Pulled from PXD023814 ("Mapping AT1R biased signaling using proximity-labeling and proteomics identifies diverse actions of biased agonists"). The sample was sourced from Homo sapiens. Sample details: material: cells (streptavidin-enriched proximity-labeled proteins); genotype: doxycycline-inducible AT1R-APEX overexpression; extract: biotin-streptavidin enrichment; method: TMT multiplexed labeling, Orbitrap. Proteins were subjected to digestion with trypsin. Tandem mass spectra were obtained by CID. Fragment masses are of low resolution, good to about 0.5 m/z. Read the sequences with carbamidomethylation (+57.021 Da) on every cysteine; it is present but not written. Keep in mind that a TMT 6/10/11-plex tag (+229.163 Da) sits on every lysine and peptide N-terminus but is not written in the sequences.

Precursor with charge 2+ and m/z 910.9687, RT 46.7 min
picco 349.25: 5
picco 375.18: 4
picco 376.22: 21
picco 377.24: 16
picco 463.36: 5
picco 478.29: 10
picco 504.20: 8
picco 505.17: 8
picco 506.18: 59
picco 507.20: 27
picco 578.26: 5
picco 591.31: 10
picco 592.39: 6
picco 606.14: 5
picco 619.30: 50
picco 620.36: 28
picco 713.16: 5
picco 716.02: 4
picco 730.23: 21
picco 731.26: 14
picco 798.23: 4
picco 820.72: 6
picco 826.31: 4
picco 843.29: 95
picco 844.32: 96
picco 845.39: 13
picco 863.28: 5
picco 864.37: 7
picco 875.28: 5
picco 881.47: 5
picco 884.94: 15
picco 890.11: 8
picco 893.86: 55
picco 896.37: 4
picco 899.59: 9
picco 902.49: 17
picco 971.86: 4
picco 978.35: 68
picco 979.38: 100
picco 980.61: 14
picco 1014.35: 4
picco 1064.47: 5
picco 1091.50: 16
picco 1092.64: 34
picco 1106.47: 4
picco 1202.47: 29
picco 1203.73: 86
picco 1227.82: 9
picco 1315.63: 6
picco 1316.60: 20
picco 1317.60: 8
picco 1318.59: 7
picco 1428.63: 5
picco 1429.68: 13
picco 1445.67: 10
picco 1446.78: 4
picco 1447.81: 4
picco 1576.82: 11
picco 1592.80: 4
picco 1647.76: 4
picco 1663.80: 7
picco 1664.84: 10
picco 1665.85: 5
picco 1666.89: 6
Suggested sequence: FELPFDIPEEEAR (0.99)
PTMs: only the fixed ones | Calculated monoisotopic mass: 1819.9195 Da | Explained intensity: 38% | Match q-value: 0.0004 | Protein: Protein unc-13 homolog B (UNC13B, O14795) | Position in protein: 127-139 | Organism: Homo sapiens
Matched peaks:
y7 843.29
b6 978.35
b2 506.18
b3 619.30
y10 1202.47
b2 isotope 507.20
y6 730.23
b7 1091.50
a2 478.29
a3 591.31
b9 1317.60
y4 504.20
b9 isotope 1318.59
y11 1315.63
y6-NH3 713.16
b10-H2O 1428.63
a1 349.25
b5 863.28
y3 375.18
y7-NH3 826.31